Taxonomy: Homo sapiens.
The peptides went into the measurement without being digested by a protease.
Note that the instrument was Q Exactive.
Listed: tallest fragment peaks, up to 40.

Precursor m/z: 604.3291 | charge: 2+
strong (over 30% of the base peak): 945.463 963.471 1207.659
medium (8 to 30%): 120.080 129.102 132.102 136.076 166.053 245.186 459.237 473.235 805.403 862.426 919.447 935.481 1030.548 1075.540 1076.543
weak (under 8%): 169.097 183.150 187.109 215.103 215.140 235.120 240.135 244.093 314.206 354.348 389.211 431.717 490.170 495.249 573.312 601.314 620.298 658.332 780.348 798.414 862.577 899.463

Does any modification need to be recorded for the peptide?
Yes, modified as follows: oxidation on M1.

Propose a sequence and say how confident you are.
M[+15.9949]PRISGFGTLL 99%

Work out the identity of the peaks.
120.080 (imm F), 132.102 (y1), 215.140 (int TL), 245.186 (y2), 431.717 (b8^2), 473.235 (b9-H2O^2), 601.314 (b5), 658.332 (b6), 805.403 (b7), 862.426 (b8), 935.481 (a9), 945.463 (b9-H2O), 963.471 (b9)

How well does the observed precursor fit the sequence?
+0.5 ppm, based on a calculated m/z of 604.3288.

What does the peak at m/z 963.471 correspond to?
The ion b9 gives the peak at m/z 963.471; it corresponds to the first 9 residues (MPRISGFGT), charge 1+.

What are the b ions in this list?
b5, b6, b7, b8 and b9.